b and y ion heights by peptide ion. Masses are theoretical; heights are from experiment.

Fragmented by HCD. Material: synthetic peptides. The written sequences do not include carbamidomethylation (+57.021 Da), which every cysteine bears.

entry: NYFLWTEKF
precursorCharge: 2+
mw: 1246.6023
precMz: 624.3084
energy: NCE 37
MZ, RA, assignment
294.1812, 1000, y2+
425.1819, 991, b3+
278.1135, 639, b2+
524.2715, 538, y4+
710.3508, 481, y5+
423.2238, 299, y3+
823.4349, 262, y6+
970.5033, 220, y7+
166.0863, 172, y1+
END

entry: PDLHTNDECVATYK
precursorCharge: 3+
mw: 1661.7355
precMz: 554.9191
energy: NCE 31
MZ, RA, assignment
482.2609, 1000, y4+
397.1774, 906, b7++
741.3600, 843, y6+
147.1128, 643, y1+
581.3293, 628, y5+
783.3486, 535, y13++
541.7140, 489, b9++
310.1761, 472, y2+
411.2238, 364, y3+
463.2299, 361, b4+
461.6987, 336, b8++
213.0870, 327, b2+
922.3901, 293, b8+
793.3475, 276, b7+
669.2932, 266, y11++
985.4295, 229, y8+
339.6639, 226, b6++
870.4026, 220, y7+
1082.4208, 201, b9+
371.1836, 139, y6++
326.1711, 136, b3+
725.8352, 130, y12++
1099.4724, 126, y9+
626.7668, 124, b11++
591.2482, 101, b10++
678.3206, 96, b6+
564.2776, 96, b5+
282.6425, 91, b5++
END

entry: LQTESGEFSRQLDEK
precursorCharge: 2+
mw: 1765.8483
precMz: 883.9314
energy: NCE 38
MZ, RA, assignment
242.1499, 1000, b2+
1295.6227, 479, y11+
1525.7129, 422, y13+
276.1554, 326, y2+
1022.5266, 322, y8+
147.1128, 302, y1+
1208.5906, 250, y10+
391.1823, 246, y3+
875.4581, 232, y7+
1424.6652, 228, y12+
1491.7074, 194, b13+
343.1976, 189, b3+
788.4261, 81, y6+
648.3149, 46, y11++
632.3250, 44, y5+
END

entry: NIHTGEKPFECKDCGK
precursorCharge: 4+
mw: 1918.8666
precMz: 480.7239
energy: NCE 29
MZ, RA, assignment
481.2346, 1000, b12+++
564.9205, 693, y14+++
570.7443, 552, y9++
380.8319, 218, y9+++
519.2342, 181, y13+++
778.3476, 172, y13++
384.1624, 146, y6++
364.1649, 137, y3+
519.5769, 132, b13+++
778.8618, 131, b13++
147.1128, 127, y1+
522.2179, 111, y8++
727.8238, 96, y12++
479.1919, 96, y4+
652.3049, 87, b6+
228.1343, 69, b2+
634.7917, 64, y10++
767.3174, 61, y6+
602.6152, 58, y15+++
365.1932, 56, b3+
607.2868, 55, y5+
485.5516, 52, y12+++
577.2855, 49, b10++
204.1343, 44, y2+
896.3600, 42, y7+
1140.4812, 29, y9+
591.9276, 27, b15+++
203.1005, 25, y5+++
780.3999, 24, b7+
END

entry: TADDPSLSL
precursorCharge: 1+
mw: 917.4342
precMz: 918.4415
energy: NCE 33
MZ, RA, assignment
516.3028, 1000, y5+
403.1460, 734, b4+
700.3148, 442, b7+
173.0921, 340, b2+
587.2308, 314, b6+
288.1190, 192, b3+
787.3469, 166, b8+
219.1339, 146, y2+
332.2180, 110, y3+
500.1987, 105, b5+
419.2500, 50, y4+
631.3297, 42, y6+
END

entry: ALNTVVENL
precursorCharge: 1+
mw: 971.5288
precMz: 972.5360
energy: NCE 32
MZ, RA, assignment
400.2191, 1000, b4+
499.2875, 587, b5+
299.1714, 406, b3+
185.1284, 224, b2+
246.1448, 213, y2+
598.3559, 176, b6+
375.1874, 63, y3+
474.2558, 62, y4+
727.3985, 61, b7+
132.1019, 25, y1+
841.4414, 19, b8+
573.3243, 18, y5+
END

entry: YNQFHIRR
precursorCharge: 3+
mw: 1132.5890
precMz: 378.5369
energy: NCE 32
MZ, RA, assignment
485.7701, 1000, y7++
175.1190, 530, y1+
428.7487, 365, y6++
364.7194, 288, y5++
291.1852, 207, y4++
581.3630, 73, y4+
444.3041, 70, y3+
278.1135, 68, b2+
222.6557, 50, y3++
331.2201, 32, y2+
728.4315, 24, y5+
END

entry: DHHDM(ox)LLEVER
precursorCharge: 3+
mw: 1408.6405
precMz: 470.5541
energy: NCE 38
MZ, RA, assignment
532.2725, 1000, y4+
253.0931, 595, b2+
175.1190, 516, y1+
652.2144, 466, b5+
505.1790, 450, b4+
403.2299, 439, y3+
326.6108, 433, b5++
645.3566, 430, y5+
390.1520, 203, b3+
304.1616, 140, y2+
765.2985, 118, b6+
758.4407, 69, y6+
383.1529, 33, b6++
195.5797, 24, b3++
878.3825, 7, b7+
618.2717, 5, b10++
END

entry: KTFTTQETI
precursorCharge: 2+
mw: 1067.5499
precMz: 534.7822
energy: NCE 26
MZ, RA, assignment
836.4149, 1000, b7+
937.4625, 740, b8+
233.1496, 693, y2+
132.1019, 591, y1+
707.3723, 342, b6+
469.2349, 317, b8++
418.7111, 179, b7++
579.3137, 141, b5+
478.2660, 128, b4+
377.2183, 113, b3+
230.1499, 80, b2+
362.1922, 66, y3+
591.2985, 56, y5+
490.2508, 46, y4+
354.1898, 40, b6++
692.3461, 35, y6+
839.4146, 16, y7+
END

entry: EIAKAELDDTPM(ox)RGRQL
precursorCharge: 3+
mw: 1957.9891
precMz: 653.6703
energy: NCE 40
MZ, RA, assignment
243.1339, 1000, b2+
487.7636, 638, y8++
473.2831, 434, y4+
759.3725, 417, y13++
314.1711, 202, b3+
442.2660, 153, b4+
545.2771, 147, y9++
723.8539, 134, y12++
315.1957, 107, y5++
659.3326, 106, y11++
858.9385, 91, y15++
132.1019, 85, y1+
602.7906, 77, y10++
416.2616, 71, y3+
260.1605, 62, y2+
642.3457, 60, b6+
437.2398, 56, y7++
629.3842, 53, y5+
823.4200, 52, y14++
985.4836, 43, b9+
776.4196, 41, y6+
END

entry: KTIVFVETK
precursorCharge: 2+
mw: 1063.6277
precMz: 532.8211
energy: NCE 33
MZ, RA, assignment
248.1605, 1000, y2+
936.5400, 967, y8+
835.4924, 920, y7+
722.4083, 813, y6+
623.3399, 805, y5+
476.2715, 450, y4+
377.2031, 399, y3+
230.1499, 378, b2+
147.1128, 303, y1+
918.5295, 199, b8+
817.4818, 191, b7+
442.3024, 125, b4+
589.3708, 111, b5+
343.2340, 111, b3+
688.4392, 97, b6+
418.2498, 8, y7++
409.2445, 6, b7++
344.7232, 4, b6++
END

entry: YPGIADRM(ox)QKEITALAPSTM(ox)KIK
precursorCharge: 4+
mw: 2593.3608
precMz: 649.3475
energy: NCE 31
MZ, RA, assignment
410.7335, 1000, y7++
820.4597, 950, y7+
795.9009, 263, b14++
723.4069, 225, y6+
891.4968, 170, y8+
446.2520, 148, y8++
261.1234, 128, b2+
852.4429, 123, b15++
147.1128, 122, y1+
636.3749, 104, y5+
887.9614, 94, b16++
318.1448, 93, b3+
709.8585, 78, b12++
653.3165, 73, b11++
268.1673, 64, y4++
431.2289, 62, b4+
260.1969, 54, y2+
530.9363, 54, b14+++
778.7555, 47, y21+++
507.2573, 42, b13+++
760.3823, 42, b13++
535.3272, 40, y4+
811.1064, 38, y22+++
617.2930, 37, b6+
1004.5809, 37, y9+
568.6310, 36, b15+++
773.3940, 32, b7+
388.2918, 30, y3+
1048.4880, 23, b9+
524.7477, 21, b9++
362.2071, 20, y6++
502.2660, 17, b5+
1075.6180, 16, y10+
1176.6656, 16, y11+
502.7941, 12, y9++
318.6911, 10, y5++
END

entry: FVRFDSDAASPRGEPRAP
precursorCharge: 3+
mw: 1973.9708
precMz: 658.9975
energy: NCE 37
MZ, RA, assignment
440.2616, 1000, y4+
554.7965, 954, y11++
867.3995, 718, b7+
768.3655, 681, b14++
786.8737, 527, y15++
116.0706, 508, y1+
655.8260, 307, y13++
665.3406, 279, b5+
1009.4738, 233, b9+
626.3256, 223, y6+
187.1077, 171, y2+
938.4366, 157, b8+
247.1441, 156, b2+
713.3395, 134, y14++
END

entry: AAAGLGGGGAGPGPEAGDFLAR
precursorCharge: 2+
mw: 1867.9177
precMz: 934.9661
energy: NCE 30
MZ, RA, assignment
1186.5851, 1000, y12+
1129.5636, 928, y11+
506.3085, 664, y4+
1485.7081, 639, y17+
271.1401, 609, b4+
678.3569, 419, y6+
975.4894, 369, y9+
565.2855, 356, y11++
749.3940, 349, y7+
1428.6866, 283, y16+
175.1190, 261, y1+
246.1561, 257, y2+
1314.6437, 239, y14+
1371.6652, 226, y15+
593.7962, 222, y12++
1257.6222, 216, y13+
1032.5109, 214, y10+
384.2242, 212, b5+
612.3100, 182, b9+
359.2401, 161, y3+
143.0815, 156, b2+
683.3471, 134, b10+
743.3577, 108, y17++
740.3686, 101, b11+
441.2456, 82, b6+
621.3355, 82, y5+
214.1186, 80, b3+
555.2885, 61, b8+
498.2671, 59, b7+
878.4366, 56, y8+
799.8997, 49, y18++
828.4105, 48, y19++
714.8469, 43, y16++
1598.7921, 39, y18+
863.9290, 34, y20++
686.3362, 32, y15++
894.4428, 30, b13+
1655.8136, 28, y19+
629.3148, 25, y13++
657.8255, 21, y14++
1191.5753, 16, b16+
1120.5382, 16, b15+
837.4213, 10, b12+
END